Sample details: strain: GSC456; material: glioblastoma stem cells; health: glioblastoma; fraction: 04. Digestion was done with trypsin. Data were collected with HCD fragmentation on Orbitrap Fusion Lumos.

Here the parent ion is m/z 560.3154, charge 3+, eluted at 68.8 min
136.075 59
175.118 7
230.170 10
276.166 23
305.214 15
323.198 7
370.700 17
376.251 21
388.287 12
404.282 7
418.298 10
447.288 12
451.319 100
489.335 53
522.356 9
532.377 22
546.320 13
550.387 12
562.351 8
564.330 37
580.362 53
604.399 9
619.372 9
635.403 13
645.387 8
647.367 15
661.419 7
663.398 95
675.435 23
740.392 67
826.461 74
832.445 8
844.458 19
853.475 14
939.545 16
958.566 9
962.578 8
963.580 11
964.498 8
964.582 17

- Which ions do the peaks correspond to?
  [(136.075, "Imm-Y"), (305.214, "cleaved tag"), (370.700, "y3^2"), (451.319, "y1"), (546.320, "b3-H2O"), (562.351, "y2-H2O"), (564.330, "b3"), (580.362, "y2"), (635.403, "a4"), (645.387, "b4-H2O"), (663.398, "b4"), (740.392, "y3"), (826.461, "b5"), (853.475, "y4"), (939.545, "b6")]

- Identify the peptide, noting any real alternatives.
  (+304.21)-GTTVYLC(+57.02)EK(+304.21) (confident, 99%)